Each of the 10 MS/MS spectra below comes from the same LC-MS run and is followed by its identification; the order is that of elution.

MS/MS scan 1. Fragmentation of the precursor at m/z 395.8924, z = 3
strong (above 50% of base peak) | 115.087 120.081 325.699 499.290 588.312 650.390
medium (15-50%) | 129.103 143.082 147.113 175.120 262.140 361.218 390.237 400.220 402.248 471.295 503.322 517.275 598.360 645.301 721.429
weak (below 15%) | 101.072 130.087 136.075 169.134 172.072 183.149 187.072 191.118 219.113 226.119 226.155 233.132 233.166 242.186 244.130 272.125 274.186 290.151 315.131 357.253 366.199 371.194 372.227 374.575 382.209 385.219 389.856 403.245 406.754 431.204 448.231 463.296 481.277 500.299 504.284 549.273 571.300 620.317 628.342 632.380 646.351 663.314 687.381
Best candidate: KAAEVVADQVR
Reliability: secure, 99%
Backbone bonds with an ion: 7 of 10 | Source protein: Single-stranded DNA-binding protein (ssb, A0A6N7IU33) | Observed mass: 1184.655 Da
Fragment matches: 175.120: y1; 274.186: y2; 402.248: y3; 517.275: y4; 588.312: y5; 687.381: y6; 400.220: b4; 499.290: b5; 598.360: b6; 385.219: y3-NH3; 382.209: b4-H2O; 481.277: b5-H2O; 448.231: b9-NH3++; 372.227: a4; 471.295: a5; 272.125: internal-AAE; 315.131: internal-ADQ; 371.194: internal-AAEV; 101.072: imm. Q

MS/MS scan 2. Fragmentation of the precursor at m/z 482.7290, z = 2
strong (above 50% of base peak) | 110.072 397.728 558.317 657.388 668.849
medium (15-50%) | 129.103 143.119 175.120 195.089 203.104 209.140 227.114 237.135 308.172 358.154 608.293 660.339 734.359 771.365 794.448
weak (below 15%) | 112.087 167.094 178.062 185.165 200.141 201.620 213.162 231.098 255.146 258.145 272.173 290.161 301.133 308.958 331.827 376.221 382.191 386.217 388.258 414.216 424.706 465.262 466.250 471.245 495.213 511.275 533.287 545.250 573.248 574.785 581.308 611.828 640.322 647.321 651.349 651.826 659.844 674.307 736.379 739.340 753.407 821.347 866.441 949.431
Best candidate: TESNFNPR
Reliability: probable, 90%
Backbone bonds with an ion: 5 of 7 | Observed mass: 963.443 Da
Fragment matches: 175.120: y1; 272.173: y2; 386.217: y3; 533.287: y4; 734.359: y6; 231.098: b2; 255.146: y2-NH3; 203.104: a2; 112.087: imm. R-NH3

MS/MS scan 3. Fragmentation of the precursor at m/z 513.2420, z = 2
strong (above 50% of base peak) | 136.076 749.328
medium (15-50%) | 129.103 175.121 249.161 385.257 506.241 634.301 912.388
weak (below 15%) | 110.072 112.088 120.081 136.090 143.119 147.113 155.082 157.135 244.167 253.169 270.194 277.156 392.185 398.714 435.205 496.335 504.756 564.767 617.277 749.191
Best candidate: LYDQAMER
Reliability: secure, 99%
Backbone bonds with an ion: 6 of 7 | Source protein: UPF0182 protein SAMN02745219_00897 (SAMN02745219_00897, A0A1M6DFG6) | Observed mass: 1024.469 Da
Fragment matches: 175.121: y1; 435.205: y3; 506.241: y4; 634.301: y5; 749.328: y6; 912.388: y7; 277.156: b2; 392.185: b3; 617.277: y5-NH3; 249.161: a2; 112.088: imm. R-NH3; 136.076: imm. Y

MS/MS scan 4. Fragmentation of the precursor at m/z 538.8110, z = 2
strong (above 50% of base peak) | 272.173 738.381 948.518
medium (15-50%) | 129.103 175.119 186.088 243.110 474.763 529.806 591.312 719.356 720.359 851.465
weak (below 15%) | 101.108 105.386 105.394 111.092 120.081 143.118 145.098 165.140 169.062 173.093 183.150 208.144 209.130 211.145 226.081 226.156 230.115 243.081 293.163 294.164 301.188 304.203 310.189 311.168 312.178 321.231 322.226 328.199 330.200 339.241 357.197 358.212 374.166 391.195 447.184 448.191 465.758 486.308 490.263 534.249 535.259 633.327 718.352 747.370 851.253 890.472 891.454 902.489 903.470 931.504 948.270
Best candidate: KPLFTVSER
Reliability: secure, 99%
Backbone bonds with an ion: 7 of 8 | Source protein: Phosphopantetheine adenylyltransferase (coaD, A0A1M6KGP6) | Observed mass: 1075.607 Da
Fragment matches: 175.119: y1; 391.195: y3; 490.263: y4; 591.312: y5; 738.381: y6; 851.465: y7; 948.518: y8; 474.763: y8++; 226.156: b2; 339.241: b3; 486.308: b4; 374.166: y3-NH3; 465.758: y8-H2O++; 208.144: b2-H2O; 209.130: b2-NH3; 321.231: b3-H2O; 101.108: a1; 529.806: precursor-H2O++; 183.150: internal-PL-CO; 211.145: internal-PL; 358.212: internal-PLF; 120.081: imm. F

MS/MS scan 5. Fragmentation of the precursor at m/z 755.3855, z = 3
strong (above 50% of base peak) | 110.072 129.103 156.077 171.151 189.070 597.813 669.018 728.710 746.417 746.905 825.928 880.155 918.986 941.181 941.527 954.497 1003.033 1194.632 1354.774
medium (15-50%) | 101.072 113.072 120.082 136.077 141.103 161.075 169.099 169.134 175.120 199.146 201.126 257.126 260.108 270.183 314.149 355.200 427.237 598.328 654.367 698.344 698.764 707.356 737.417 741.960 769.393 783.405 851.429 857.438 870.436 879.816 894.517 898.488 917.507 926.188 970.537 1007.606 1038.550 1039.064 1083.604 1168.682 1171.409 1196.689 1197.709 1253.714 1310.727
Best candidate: GMAPASVIDDIPVKYGNYTPR
Reliability: secure, 99%
Backbone bonds with an ion: 10 of 20 | Source protein: Penicillin-binding protein 1A (SAMN02745219_01368, A0A1M6F5J0) | Observed mass: 2263.135 Da
Fragment matches: 175.120: y1; 707.356: y6; 1194.632: y10; 597.813: y10++; 654.367: y11++; 769.393: y13++; 825.928: y14++; 918.986: y16++; 954.497: y17++; 1003.033: y18++; 669.018: y18+++; 1038.550: y19++; 189.070: b2; 260.108: b3; 161.075: a2; 355.200: internal-PASV; 136.077: imm. Y

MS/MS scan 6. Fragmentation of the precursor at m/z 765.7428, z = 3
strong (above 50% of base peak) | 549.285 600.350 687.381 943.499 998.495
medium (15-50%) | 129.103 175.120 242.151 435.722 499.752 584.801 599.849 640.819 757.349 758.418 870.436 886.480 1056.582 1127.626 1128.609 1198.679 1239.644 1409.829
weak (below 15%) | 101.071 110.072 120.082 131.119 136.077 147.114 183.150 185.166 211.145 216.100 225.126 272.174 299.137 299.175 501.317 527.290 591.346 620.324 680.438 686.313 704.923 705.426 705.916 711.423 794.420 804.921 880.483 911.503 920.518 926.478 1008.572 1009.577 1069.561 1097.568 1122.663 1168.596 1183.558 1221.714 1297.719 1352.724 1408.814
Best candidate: RELGDDAIQVAAIGQAGENLVR
Reliability: secure, 99%
Backbone bonds with an ion: 13 of 21 | Source protein: Aldehyde:ferredoxin oxidoreductase (SAMN02745219_01158, A0A1M6EA87) | Observed mass: 2294.207 Da
Fragment matches: 175.120: y1; 501.317: y4; 687.381: y6; 758.418: y7; 886.480: y8; 943.499: y9; 1056.582: y10; 1127.626: y11; 1297.719: y13; 686.313: b6; 757.349: b7; 870.436: b8; 435.722: b8++; 998.495: b9; 499.752: b9++; 1097.568: b10; 549.285: b10++; 1168.596: b11; 584.801: b11++; 1239.644: b12; 620.324: b12++; 1352.724: b13; 804.921: b16++; 926.478: y9-NH3; 1069.561: a10; 242.151: internal-IQ; 299.175: internal-QVA; 101.071: imm. Q

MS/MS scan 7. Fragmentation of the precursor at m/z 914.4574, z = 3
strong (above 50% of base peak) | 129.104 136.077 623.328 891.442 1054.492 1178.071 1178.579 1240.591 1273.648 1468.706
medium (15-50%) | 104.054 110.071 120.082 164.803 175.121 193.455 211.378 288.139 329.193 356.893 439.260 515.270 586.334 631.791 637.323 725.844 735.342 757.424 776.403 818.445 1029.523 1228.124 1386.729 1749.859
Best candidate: VGMVFQRPNPFPMSVYDNVAYGPR
Reliability: probable, 90%
Backbone bonds with an ion: 11 of 23 | Observed mass: 2740.350 Da
Fragment matches: 175.121: y1; 329.193: y3; 776.403: y7; 891.442: y8; 1054.492: y9; 1240.591: y11; 1468.706: y13; 1178.071: y20++; 288.139: b3; 818.445: b7; 1029.523: b9; 515.270: b9++; 1273.648: b11; 637.323: b11++; 725.844: y13-H2O++; 129.104: a2; 104.054: imm. M; 120.082: imm. F; 136.077: imm. Y; 1178.579: y20++ isotope

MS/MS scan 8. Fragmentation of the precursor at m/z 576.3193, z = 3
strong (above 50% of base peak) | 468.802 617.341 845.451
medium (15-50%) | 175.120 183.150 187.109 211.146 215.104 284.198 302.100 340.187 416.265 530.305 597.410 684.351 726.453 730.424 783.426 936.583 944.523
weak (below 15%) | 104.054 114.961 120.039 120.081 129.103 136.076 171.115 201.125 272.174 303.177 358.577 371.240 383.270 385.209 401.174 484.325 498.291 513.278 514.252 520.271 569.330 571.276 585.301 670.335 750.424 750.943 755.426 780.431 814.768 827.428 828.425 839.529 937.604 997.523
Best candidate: LGLVDADVVDLSNLQR
Reliability: secure, 99%
Backbone bonds with an ion: 14 of 15 | Observed mass: 1725.936 Da
Fragment matches: 175.120: y1; 303.177: y2; 416.265: y3; 530.305: y4; 617.341: y5; 730.424: y6; 845.451: y7; 944.523: y8; 171.115: b2; 284.198: b3; 383.270: b4; 498.291: b5; 569.330: b6; 684.351: b7; 783.426: b8; 997.523: b10; 513.278: y4-NH3; 827.428: y7-H2O; 828.425: y7-NH3; 187.109: internal-VD-CO; 201.125: internal-LS; 215.104: internal-VD; 302.100: internal-DAD; 385.209: internal-GLVD

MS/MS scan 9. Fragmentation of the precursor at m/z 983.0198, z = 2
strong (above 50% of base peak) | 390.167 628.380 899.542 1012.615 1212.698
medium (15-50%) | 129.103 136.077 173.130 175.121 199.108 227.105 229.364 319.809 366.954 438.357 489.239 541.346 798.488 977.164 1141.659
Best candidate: YTPEYVAEITGISPGVIR
Reliability: probable, 90%
Backbone bonds with an ion: 8 of 17 | Source protein: Formate dehydrogenase (NADP) alpha subunit (SAMN02745219_03250, A0A1M6LVE9) | Observed mass: 1964.025 Da
Fragment matches: 175.121: y1; 541.346: y5; 628.380: y6; 798.488: y8; 899.542: y9; 1012.615: y10; 1141.659: y11; 1212.698: y12; 199.108: internal-TP; 227.105: internal-PE; 390.167: internal-PEY; 489.239: internal-PEYV; 136.077: imm. Y

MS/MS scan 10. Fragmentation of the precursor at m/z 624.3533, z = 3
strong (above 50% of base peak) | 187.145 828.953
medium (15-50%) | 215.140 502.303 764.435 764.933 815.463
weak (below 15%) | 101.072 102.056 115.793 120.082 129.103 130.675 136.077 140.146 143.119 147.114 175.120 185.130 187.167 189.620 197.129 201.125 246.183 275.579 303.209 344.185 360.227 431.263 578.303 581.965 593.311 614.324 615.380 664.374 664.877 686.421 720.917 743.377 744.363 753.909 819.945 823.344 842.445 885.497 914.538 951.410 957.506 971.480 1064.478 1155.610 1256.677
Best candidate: TLESIRQEVEALAAGGVK
Reliability: probable, 90%
Backbone bonds with an ion: 15 of 17 | Source protein: Ribosomal protein uS12 methylthiotransferase RimO (rimO, A0A1M6B807) | Observed mass: 1870.038 Da
Fragment matches: 147.114: y1; 246.183: y2; 303.209: y3; 360.227: y4; 431.263: y5; 502.303: y6; 615.380: y7; 686.421: y8; 815.463: y9; 914.538: y10; 664.374: y13++; 720.917: y14++; 764.435: y15++; 828.953: y16++; 885.497: y17++; 215.140: b2; 344.185: b3; 957.506: b8; 593.311: b10++; 129.103: y1-H2O; 819.945: y16-H2O++; 197.129: b2-H2O; 187.145: a2; 185.130: internal-AL; 201.125: internal-SI; 101.072: imm. Q; 102.056: imm. E; 764.933: y15++ isotope

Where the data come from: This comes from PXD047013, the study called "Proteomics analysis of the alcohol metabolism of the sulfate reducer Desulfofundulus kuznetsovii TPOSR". The sample originates from Desulfofundulus sp. TPOSR. Digestion: trypsin. Recorded with HCD fragmentation (instrument: Orbitrap Exploris 480).